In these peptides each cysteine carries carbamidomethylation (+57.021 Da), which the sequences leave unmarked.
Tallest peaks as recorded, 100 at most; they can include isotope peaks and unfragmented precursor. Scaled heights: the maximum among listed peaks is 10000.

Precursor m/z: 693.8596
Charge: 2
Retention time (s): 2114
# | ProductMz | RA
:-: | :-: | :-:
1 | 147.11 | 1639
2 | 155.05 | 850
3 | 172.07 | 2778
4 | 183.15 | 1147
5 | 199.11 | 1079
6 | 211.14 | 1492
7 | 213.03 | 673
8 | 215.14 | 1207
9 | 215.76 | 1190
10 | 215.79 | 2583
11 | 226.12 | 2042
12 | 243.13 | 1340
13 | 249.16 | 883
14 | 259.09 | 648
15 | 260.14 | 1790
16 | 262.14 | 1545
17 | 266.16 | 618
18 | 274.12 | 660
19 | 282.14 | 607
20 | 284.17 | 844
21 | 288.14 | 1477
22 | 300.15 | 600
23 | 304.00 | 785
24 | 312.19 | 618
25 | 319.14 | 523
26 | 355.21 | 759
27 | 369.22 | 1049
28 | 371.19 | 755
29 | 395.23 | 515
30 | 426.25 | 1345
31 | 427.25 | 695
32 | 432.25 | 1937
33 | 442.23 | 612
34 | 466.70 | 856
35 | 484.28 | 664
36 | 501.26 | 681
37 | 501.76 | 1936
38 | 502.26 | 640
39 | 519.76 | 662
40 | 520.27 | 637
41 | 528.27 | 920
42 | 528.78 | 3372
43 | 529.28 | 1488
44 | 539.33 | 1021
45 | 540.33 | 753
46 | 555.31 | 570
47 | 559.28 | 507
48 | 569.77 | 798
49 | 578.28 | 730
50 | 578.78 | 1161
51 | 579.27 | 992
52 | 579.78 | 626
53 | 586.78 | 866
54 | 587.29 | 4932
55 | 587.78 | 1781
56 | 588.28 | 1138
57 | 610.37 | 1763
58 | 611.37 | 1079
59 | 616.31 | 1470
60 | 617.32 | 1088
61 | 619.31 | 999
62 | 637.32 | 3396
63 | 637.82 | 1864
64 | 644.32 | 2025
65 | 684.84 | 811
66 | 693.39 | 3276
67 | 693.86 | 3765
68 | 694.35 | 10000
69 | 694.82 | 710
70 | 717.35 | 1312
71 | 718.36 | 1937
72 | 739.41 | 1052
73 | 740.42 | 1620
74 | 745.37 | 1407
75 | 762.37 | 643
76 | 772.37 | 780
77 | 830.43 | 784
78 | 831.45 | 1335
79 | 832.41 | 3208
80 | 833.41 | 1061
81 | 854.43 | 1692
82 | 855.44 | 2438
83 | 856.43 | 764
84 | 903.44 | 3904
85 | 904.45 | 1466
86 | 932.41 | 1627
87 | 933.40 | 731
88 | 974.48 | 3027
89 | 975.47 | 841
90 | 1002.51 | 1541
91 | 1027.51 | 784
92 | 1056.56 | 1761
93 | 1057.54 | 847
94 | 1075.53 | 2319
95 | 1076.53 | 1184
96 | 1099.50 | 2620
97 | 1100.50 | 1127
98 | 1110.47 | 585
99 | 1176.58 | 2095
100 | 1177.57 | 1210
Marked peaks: 147.11 (y1), 262.14 (y2), 432.25 (y4), 644.32 (y6), 745.37 (y7), 832.41 (y8), 903.44 (y9), 974.48 (y10), 1075.53 (y11), 1176.58 (y12), 637.32 (y13(2+)), 211.14 (b2), 312.19 (b3), 484.28 (b5), 555.31 (b6), 395.23 (b4-H2O), 183.15 (a2), 693.86 (parent(2+)), 282.14 (internal PTT-H2O), 300.15 (internal PTT), 371.19 (internal PTTA), 442.23 (internal PTTAA), 637.82 (y13(2+) 13C), 833.41 (y8 13C), 904.45 (y9 13C), 975.47 (y10 13C), 1076.53 (y11 13C), 1177.57 (y12 13C)
Candidate sequences:
1) LPTTAASTPDAVDK 50%
2) IPTTAASTPDAVDK 50%
Leucine and isoleucine cannot be told apart here.
Neutral mass: 1385.705 Da
Probable second peptide in the scan: EEAPQLTGPETGR/2 at m/z 692.84, with 259.09 (b2), 559.28 (y5), 616.31 (y6), 717.35 (y7), 830.43 (y8)

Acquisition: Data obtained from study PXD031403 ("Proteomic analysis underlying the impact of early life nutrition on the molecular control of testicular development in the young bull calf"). Sampled organism(s): Bos taurus. Experimental condition: material: testes parenchyma. The proteins had been digested by trypsin. Spectra were acquired by HCD fragmentation; the instrument was Q Exactive.